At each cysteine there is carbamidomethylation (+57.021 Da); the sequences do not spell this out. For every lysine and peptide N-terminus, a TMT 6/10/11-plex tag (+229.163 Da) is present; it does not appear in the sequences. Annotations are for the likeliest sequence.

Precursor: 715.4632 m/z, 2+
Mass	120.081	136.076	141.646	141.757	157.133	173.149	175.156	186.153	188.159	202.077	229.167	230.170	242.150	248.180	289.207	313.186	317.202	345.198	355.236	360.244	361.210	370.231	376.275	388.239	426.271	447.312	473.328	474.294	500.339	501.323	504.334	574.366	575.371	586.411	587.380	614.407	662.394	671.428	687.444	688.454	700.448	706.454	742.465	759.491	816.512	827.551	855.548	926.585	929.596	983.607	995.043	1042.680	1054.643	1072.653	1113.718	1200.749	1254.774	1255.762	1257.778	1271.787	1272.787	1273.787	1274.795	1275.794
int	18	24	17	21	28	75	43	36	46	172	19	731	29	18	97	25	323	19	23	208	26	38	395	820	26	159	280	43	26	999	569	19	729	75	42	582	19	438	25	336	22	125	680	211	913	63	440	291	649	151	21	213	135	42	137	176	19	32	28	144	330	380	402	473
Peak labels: 376.28 = y1+ +K, 447.31 = y2+ +A, 504.33 = y3+ +G, 575.37 = y4+ +A, 688.45 = y5+ +I, 759.49 = y6+ +A, 816.51 = y7+ +G, 929.60 = y8+ +L, 1042.68 = y9+ +I, 1113.72 = y10+ +A, 317.20 = b1+ +S, 388.24 = b2+ +A, 501.32 = b3+ +I, 614.41 = b4+ +L, 671.43 = b5+ +G, 742.47 = b6+ +A, 855.55 = b7+ +I, 926.59 = b8+ +A, 983.61 = b9+ +G, 1054.64 = b10+ +A, 370.23 = b2-H2O+, 289.21 = a1+, 360.24 = a2+, 473.33 = a3+, 586.41 = a4+, 827.55 = a7+, 706.45 = prec-H2O++, 242.15 = int(LGA), 313.19 = int(GAIA), 355.24 = int(AILG), 230.17 = intact tag
Top candidate: SAILGAIAGAK
Conf.: high, 99%
Modified residues: only the fixed ones | Chemical formula: C59[13C]8H118N14[15N]2O17 | Share of listed intensity explained: 79% | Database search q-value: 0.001 | Neutral mass: 1428.912 Da

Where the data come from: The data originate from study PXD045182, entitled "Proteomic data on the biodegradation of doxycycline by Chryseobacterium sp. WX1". The sample was obtained from Chryseobacterium sp. P567. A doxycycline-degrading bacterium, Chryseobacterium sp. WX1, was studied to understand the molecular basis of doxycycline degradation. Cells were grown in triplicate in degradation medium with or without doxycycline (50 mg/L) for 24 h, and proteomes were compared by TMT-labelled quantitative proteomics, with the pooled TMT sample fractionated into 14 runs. Sample conditions: strain: WX1; material: cells; time: 24 h; medium: doxycycline degradation medium. Cleaved with trypsin. The peptide ions were fragmented by HCD; the mass spectrometer was Orbitrap Exploris 480.